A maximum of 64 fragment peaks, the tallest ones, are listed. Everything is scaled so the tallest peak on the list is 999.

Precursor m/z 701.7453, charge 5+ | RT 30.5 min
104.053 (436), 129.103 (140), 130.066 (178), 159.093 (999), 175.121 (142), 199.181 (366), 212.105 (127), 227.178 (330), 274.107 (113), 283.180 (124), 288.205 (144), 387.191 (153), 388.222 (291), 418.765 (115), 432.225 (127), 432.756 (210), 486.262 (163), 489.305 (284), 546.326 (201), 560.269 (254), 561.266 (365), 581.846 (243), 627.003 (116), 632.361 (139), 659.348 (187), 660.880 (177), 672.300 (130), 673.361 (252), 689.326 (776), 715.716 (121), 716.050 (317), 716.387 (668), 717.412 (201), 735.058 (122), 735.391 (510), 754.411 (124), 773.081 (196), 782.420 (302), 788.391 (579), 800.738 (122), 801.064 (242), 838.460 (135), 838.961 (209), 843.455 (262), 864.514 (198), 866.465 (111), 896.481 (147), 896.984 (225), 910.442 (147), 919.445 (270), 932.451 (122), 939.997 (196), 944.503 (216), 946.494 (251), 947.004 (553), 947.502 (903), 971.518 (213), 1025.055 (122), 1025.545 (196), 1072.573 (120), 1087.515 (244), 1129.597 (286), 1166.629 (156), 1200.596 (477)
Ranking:
  ILFYTGVSHKIGEVHDGQATMDWMVQEQER 90%
Modifications: none
Precursor mass error: +8.5 ppm
Explained intensity: 34%
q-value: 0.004
Measured neutral mass: 3503.690 Da
Order not shown by the fragments: F3-D22, Q28-E29
Assigned peaks:
| m/z | ion |
|---|---|
| 104.05 | Imm-M |
| 159.09 | Imm-W |
| 175.12 | y1+ |
| 199.18 | a2+ |
| 227.18 | b2+ |
| 432.23 | y3+ |
| 561.27 | y4+ |
| 672.30 | y5-NH3+ |
| 689.33 | y5+ |
| 788.39 | y6+ |
| 800.74 | b22+++ |
| 919.45 | y7+ |
| 1087.52 | y8-H2O+ |
| 1129.60 | b10-NH3+ |
| 1200.60 | b22++ |
Probably mixed in: AGHKPLFLLGGATGLIGDPSGK (3+, m/z 702.73): y4+ 388.22, y6+ 560.27, y7+ 673.36, b8+ 864.51, y12+ 1072.57

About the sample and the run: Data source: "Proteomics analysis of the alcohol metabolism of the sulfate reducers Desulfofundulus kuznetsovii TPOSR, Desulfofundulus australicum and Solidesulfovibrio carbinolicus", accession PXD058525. Protein digestion was performed with trypsin. Instrument: Orbitrap Exploris 480, HCD.